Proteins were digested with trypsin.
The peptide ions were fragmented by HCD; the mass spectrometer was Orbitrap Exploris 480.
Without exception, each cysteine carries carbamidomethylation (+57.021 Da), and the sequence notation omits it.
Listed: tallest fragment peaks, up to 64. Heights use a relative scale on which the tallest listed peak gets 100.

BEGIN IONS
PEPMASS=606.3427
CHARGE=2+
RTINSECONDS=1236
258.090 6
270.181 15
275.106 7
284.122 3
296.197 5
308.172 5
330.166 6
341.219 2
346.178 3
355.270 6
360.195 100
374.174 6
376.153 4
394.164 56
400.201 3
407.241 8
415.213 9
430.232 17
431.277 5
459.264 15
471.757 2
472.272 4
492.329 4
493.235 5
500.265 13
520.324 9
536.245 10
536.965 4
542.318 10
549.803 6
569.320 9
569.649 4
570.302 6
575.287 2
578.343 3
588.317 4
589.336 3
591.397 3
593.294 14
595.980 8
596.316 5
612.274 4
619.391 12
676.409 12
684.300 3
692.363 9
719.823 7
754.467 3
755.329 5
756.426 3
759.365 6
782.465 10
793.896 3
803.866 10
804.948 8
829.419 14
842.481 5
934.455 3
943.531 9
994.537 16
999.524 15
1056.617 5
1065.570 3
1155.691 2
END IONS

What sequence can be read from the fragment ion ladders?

The precursor's neutral mass is 1210.671 Da, given m/z 606.3427 and charge 2+.

Take water plus a proton (19.018) as the start and read the y series from the C-terminus:
y? 430.232: +411.214 = a stretch that the mass alone does not identify
y? 593.294: +163.062 = Y
y? 692.363: +99.069 = V
y? 829.419: +137.056 = H
y? 999.524: +170.105 = a gap consistent with A + V, or G + L/I
Remaining mass between the last y ion and MH+: 212.15 = a gap consistent with L/I + V

b-ion ladder, read starting at the N-terminus, from a single proton (1.007):
b? 270.181: +269.174 = a gap consistent with L/I + R
b? 520.324: +250.143 = a gap consistent with H + L/I
b? 619.391: +99.067 = V
b? 782.465: +163.074 = Y
b? 994.537: +212.072 = a gap consistent with D + P
b? 1065.570: +71.033 = A
MH+ - H2O - last b ion: 128.10 = K

Between the cleavages of b 270.181 and y 999.524, by the precursor mass: 57.02 = G
Between the cleavages of b 270.181 and y 829.419, by the precursor mass: 113.09 = L/I

Together the steps give (212.15 Da)GLHVY(212.072 Da)AK, with each open stretch written as its mass. Read L as L or I.

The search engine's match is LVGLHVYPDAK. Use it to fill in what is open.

The gap of 212.15 is LV, calculated 212.152.
The gap of 212.072 is PD, calculated 212.080.
Whole peptide: calculated 1210.671 Da, measured 1210.671.

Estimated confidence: firm
Ion assignments: 270.181 is b(3), 284.122 is internal-PDA, 308.172 is internal-GLH, 360.195 is internal-VYP, 376.153 is internal-YPD, 400.201 is internal-HVY, 407.241 is internal-VGLH, 415.213 is y(7)(2+), 430.232 is y(4), 471.757 is y(8)(2+), 492.329 is a(5), 500.265 is y(9)(2+), 520.324 is b(5), 549.803 is y(10)(2+), 575.287 is y(5)-H2O, 591.397 is a(6), 593.294 is y(5), 619.391 is b(6), 692.363 is y(6), 754.467 is a(7), 782.465 is b(7), 829.419 is y(7), 994.537 is b(9), 999.524 is y(9), 1065.570 is b(10)